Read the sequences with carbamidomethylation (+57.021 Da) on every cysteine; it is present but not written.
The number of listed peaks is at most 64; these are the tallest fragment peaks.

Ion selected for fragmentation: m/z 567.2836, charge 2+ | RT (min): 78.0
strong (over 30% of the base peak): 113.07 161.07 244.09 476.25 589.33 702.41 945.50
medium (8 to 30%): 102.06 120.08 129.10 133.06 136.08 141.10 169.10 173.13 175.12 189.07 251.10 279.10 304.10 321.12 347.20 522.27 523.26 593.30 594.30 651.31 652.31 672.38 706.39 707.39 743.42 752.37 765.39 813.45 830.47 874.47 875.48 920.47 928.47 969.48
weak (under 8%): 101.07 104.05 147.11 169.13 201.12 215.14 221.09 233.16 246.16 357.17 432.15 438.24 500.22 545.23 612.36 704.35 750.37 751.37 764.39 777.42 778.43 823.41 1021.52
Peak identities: 589.33 y5, 702.41 y6, 945.50 y8, 476.25 y4, 161.07 a2, 244.09 DQ internal, 189.07 b2, 830.47 y7, 175.12 y1, 347.20 y3, 102.06 imm E, 304.10 b3, 813.45 y7-17, 928.47 y8-17, 246.16 y2, 104.05 imm M, 432.15 b4, 101.07 imm Q, 545.23 b5, 357.17 DQL internal
Likeliest peptide: GMDQLLETAR
Certainty: confident
Modified residues: none
Chemical formula: C46H80N14O17S
Precursor error: -1.8 ppm
Order taken from the database: G1-M2
Probable co-eluting peptide: VHASQEVAPALAEAFR, charge 3, m/z 565.96; its peaks: 522.27 y4, 523.26 b5, 593.30 y5, 652.31 b6, 706.39 y6, 751.37 b7, 777.42 y7, 874.47 y8

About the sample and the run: Proteins were digested with trypsin. MS/MS on Orbitrap Exploris 480, fragmentation by HCD.